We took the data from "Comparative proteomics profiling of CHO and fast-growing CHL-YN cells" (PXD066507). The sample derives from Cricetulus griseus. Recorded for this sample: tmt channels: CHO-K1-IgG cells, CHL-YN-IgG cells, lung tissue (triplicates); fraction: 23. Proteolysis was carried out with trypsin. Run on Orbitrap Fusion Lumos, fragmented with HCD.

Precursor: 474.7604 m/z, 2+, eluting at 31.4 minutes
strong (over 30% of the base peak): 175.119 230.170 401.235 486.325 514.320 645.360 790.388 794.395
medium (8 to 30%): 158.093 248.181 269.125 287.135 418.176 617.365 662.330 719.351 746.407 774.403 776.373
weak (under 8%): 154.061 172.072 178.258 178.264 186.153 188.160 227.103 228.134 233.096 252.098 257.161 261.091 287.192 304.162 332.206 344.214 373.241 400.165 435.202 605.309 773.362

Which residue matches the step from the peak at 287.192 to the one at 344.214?
The spacing comes out at 57.022. That corresponds to glycine (G), residue mass 57.021.

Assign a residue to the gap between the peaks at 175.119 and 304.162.
The match is glutamate (E): gap 129.043, residue mass 129.043.

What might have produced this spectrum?
(tmt)-GGGLMER
Certainty: 99%

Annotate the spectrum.
- y1-NH3, 158.09
- y1, 175.12
- int(GGL), 228.13
- cleaved tag, 230.17
- int(ME-CO), 233.10
- int(ME), 261.09
- y2-NH3, 287.14
- b1, 287.19
- y2, 304.16
- b2, 344.21
- a3, 373.24
- b3, 401.24
- y3-NH3, 418.18
- y3, 435.20
- a4, 486.33
- b4, 514.32
- y5, 605.31
- a5, 617.37
- b5, 645.36
- y6, 662.33
- a6, 746.41
- b6, 774.40

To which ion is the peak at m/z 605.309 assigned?
The peak at m/z 605.309 belongs to y5, i.e. the last 5 residues (GLMER), charge 1+.